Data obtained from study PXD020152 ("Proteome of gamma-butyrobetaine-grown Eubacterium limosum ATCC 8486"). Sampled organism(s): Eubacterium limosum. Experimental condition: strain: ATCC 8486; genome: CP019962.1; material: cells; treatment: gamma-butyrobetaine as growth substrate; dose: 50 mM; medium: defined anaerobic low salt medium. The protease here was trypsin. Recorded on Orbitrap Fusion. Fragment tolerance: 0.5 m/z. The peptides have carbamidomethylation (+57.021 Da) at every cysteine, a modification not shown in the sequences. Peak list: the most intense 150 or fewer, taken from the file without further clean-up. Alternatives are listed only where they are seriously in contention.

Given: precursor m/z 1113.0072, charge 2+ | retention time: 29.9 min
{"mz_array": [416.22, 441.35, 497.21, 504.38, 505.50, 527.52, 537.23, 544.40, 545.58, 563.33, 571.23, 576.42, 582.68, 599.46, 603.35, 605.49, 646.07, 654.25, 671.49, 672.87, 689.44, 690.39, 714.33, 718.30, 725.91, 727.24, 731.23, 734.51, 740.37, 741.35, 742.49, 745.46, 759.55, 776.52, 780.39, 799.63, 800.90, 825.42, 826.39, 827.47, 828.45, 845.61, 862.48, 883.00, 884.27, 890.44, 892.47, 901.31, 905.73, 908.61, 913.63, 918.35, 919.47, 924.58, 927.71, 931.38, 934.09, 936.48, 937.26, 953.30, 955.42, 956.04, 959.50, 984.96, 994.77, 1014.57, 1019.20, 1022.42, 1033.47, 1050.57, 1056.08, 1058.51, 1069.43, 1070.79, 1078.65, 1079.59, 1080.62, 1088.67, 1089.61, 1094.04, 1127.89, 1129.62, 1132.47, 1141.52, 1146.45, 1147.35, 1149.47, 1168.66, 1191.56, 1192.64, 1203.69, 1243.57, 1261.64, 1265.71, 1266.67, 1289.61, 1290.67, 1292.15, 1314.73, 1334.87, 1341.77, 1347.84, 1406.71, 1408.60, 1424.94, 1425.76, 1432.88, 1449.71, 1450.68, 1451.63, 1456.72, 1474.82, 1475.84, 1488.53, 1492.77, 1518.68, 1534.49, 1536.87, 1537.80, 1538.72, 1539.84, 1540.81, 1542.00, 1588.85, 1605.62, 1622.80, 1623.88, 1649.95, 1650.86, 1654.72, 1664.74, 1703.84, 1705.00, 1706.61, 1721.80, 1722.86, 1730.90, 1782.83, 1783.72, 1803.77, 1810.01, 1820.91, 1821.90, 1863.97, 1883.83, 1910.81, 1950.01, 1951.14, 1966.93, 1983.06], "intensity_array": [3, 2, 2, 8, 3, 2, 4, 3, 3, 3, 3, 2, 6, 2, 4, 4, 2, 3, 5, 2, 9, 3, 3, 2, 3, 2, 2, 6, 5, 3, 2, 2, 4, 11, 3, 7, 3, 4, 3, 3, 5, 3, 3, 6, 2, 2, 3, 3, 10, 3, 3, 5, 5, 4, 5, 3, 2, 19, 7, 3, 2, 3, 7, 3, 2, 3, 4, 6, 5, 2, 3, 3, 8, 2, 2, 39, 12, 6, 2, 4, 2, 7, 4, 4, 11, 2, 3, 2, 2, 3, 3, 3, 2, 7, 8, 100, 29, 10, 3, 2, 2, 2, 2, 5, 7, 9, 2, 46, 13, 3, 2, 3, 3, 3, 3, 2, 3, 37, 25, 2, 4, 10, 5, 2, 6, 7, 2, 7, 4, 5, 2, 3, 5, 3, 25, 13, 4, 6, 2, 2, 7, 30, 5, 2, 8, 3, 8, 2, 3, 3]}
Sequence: TNVTCISCPLGCQMVVEEK (prob. 99%)
Mods: only the fixed ones
Matched intensity: 57%
Bond coverage: 14 of 18
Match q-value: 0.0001
Organism: Eubacterium limosum
Order not shown by the fragments: T1-T4, E18-K19
Annotation:
- y4, 504.38
- y5, 603.35
- y6, 734.51
- y7, 862.48
- y9, 1079.59
- y10, 1192.64
- y11, 1289.61
- y12, 1449.71
- y13, 1536.87
- y14, 1649.95
- y15++, 905.73
- b4, 416.22
- b5, 576.42
- b6, 689.44
- b7, 776.52
- b8, 936.48
- b9, 1033.47
- b10, 1146.45
- b11, 1203.69
- b14, 1622.80
- b15, 1721.80
- b16, 1820.91
- b17, 1950.01
- y13-H2O, 1518.68
- b6-H2O, 671.49
- b8-NH3, 919.47
- b10-NH3, 1129.62
- b15-H2O, 1703.84
- y4 iso1, 505.50
- b6 iso1, 690.39
- y9 iso1, 1080.62
- b10 iso1, 1147.35
- y11 iso1, 1290.67
- y12 iso1, 1450.68
- y13 iso1, 1537.80
- b14 iso1, 1623.88
- y14 iso1, 1650.86
- b15 iso1, 1722.86
- b16 iso1, 1821.90
- b17 iso1, 1951.14